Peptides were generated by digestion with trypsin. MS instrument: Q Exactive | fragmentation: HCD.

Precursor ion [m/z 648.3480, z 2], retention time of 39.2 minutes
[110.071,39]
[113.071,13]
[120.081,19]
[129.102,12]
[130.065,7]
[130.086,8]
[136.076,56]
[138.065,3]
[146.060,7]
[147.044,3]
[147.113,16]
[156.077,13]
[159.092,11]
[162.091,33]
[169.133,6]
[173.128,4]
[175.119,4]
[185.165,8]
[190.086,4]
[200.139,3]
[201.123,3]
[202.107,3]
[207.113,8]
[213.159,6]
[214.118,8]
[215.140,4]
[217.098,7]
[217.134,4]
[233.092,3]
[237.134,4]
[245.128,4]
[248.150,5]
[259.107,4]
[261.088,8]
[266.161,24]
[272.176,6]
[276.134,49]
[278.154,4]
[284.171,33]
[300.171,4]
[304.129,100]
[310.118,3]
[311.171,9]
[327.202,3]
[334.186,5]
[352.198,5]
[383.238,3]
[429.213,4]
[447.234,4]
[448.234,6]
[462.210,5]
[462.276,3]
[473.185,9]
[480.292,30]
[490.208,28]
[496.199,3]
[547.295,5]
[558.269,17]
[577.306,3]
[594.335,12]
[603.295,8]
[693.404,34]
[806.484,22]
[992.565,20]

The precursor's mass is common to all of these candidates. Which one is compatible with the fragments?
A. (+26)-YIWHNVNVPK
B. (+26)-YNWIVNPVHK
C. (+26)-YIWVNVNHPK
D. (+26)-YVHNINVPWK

B - (+26)-YNWIVNPVHK.

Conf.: high, 85%
Fragment ions: imm. H 110.071, y(1)-H2O 129.102, y(1)-NH3 130.086, imm. Y 136.076, y(1) 147.113, imm. W 159.092, a(1) 162.091, IV-CO internal 185.165, b(1) 190.086, IV internal 213.159, VN internal 214.118, VH internal 237.134, y(2)-H2O 266.161, WI-CO internal 272.176, a(2) 276.134, y(2) 284.171, WI internal 300.171, b(2) 304.129, VNP internal 311.171, IVN internal 327.202, PVH internal 334.186, y(3) 383.238, a(3) 462.210, b(3)-NH3 473.185, y(4) 480.292, b(3) 490.208, y(5)-NH3 577.306, y(5) 594.335, b(4) 603.295, y(6) 693.404, y(7) 806.484, y(8) 992.565